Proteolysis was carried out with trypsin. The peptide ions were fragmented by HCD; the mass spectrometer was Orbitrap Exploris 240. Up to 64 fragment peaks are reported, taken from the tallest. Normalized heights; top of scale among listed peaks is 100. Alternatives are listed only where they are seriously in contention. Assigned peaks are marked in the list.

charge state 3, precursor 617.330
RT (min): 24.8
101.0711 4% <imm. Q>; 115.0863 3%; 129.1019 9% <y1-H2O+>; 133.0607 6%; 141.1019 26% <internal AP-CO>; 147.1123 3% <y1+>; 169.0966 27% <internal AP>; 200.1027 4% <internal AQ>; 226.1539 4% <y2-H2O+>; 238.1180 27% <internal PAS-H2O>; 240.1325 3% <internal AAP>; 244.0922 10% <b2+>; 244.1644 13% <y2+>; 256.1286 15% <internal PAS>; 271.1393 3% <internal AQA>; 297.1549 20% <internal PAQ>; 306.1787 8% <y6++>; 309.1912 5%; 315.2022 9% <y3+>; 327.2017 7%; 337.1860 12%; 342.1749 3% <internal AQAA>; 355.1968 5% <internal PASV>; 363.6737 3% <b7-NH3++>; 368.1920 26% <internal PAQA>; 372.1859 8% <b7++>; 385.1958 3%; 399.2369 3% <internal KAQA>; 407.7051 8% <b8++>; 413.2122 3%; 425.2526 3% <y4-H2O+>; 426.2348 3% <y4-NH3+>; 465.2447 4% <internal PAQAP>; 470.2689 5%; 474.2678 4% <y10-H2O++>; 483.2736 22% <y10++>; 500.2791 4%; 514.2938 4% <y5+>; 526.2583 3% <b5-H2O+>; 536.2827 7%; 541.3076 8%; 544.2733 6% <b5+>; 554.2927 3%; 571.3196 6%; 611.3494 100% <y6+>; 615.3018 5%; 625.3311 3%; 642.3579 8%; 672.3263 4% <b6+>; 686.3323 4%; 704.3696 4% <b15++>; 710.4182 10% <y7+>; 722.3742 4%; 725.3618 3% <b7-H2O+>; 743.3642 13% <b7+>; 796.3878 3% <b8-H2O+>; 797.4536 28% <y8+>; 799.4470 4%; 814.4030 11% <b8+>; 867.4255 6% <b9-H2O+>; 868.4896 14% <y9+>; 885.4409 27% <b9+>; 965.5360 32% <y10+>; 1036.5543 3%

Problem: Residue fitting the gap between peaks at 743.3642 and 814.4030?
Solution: Taking the difference yields 71.0388, in agreement with alanine (A), residue mass 71.0371.

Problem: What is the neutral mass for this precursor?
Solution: 1848.968 Da. Working: subtract the proton mass 1.00728 from the m/z, then multiply by 3.

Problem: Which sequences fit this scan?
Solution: DQTKAQAAAPASVPAQAPK
Confidence: near certain, 99%

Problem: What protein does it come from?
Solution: Large ribosomal subunit protein eL29 (RPL29, P47914), residues 131 to 149.

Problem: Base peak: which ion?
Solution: The peak at m/z 611.3494 comes from y6+, that is, the last 6 residues (PAQAPK), charge 1+.